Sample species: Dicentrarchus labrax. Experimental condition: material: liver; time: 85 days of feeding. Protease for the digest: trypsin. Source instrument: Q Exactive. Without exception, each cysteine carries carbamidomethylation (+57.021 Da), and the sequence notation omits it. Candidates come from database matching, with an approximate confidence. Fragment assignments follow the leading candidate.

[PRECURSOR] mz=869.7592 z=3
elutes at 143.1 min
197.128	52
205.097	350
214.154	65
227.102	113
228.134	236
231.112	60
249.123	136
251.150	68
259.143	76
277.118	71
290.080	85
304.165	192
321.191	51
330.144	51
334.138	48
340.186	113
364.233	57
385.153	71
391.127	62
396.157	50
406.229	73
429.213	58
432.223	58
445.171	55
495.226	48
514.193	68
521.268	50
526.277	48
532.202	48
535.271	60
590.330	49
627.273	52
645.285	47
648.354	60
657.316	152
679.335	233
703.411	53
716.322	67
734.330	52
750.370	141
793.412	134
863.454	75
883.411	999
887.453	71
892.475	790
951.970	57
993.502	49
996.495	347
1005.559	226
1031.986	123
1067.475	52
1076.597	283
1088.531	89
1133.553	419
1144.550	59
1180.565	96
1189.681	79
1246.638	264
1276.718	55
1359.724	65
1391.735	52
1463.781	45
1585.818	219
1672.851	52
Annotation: 526.277 is y4 | 657.316 is y5 | 883.411 is y7 | 996.495 is y8 | 1133.553 is y9 | 1246.638 is y10 | 1359.724 is y11 | 1585.818 is y13 | 793.412 is y13^2 | 1672.851 is y14 | 887.453 is y15^2 | 951.970 is y16^2 | 1031.986 is y17^2 | 1088.531 is y18^2 | 205.097 is b2 | 304.165 is b3 | 432.223 is b4 | 227.102 is int PE | 228.134 is int VQ | 251.150 is int LH | 290.080 is int CE | 340.186 is int PEI | 364.233 is int ILH | 391.127 is int CET | 590.330 is int PEILH | 703.411 is int PEILHL
Assignment: GFVQLCETSPEILHLPEMGFFR
Confidence in the match: near certain
PTMs: only the fixed ones
Molecular formula: C119H179N29O33S2
Precursor error: -4.0 ppm
Intensity explained: 55%
Bond coverage: 15 of 21
Organism: Dicentrarchus labrax
Residues whose order the peaks leave open: G1-F2, P10-E11, P16-E17, G19-R22